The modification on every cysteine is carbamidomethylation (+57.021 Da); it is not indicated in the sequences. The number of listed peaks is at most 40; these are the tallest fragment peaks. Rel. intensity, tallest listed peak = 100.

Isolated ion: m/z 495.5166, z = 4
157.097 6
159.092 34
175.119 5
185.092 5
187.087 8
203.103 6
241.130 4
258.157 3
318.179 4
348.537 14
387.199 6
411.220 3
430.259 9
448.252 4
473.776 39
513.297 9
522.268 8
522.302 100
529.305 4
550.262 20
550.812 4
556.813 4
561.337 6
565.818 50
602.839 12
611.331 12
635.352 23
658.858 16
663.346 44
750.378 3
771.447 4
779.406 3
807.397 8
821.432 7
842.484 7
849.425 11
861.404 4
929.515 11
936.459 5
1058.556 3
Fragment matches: 175.119: y(1) | 448.252: y(4) | 561.337: y(5) | 430.259: y(8)++ | 473.776: y(9)++ | 522.302: y(10)++ | 348.537: y(10)+++ | 565.818: y(11)++ | 658.858: y(12)++ | 258.157: b(2) | 387.199: b(3) | 550.262: b(4) | 663.346: b(5) | 849.425: b(6) | 936.459: b(7) | 771.447: y(7)-NH3 | 842.484: y(8)-NH3 | 929.515: y(9)-NH3 | 513.297: y(10)-H2O++ | 556.813: y(11)-H2O++ | 241.130: b(2)-NH3 | 522.268: a(4) | 635.352: a(5) | 821.432: a(6) | 157.097: internal SP-CO | 185.092: internal SP | 159.092: immonium W
Putative IDs: {"TREYLWSPSAARLVSSR": "99%"}
Elemental formula: C87H139N27O26
Calculated monoisotopic mass: 1978.0385 Da
Precursor error: -0.6 ppm
Explained intensity: 86%
Backbone bonds with an ion: 11 of 16
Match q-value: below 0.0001
From protein: Neuropilin-2 (Nrp2, O35375)
Protein's organism: Mus musculus
Neutral mass: 1978.037 Da

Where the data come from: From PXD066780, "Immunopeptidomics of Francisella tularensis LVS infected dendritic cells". Protease: none. Spectra from Q Exactive.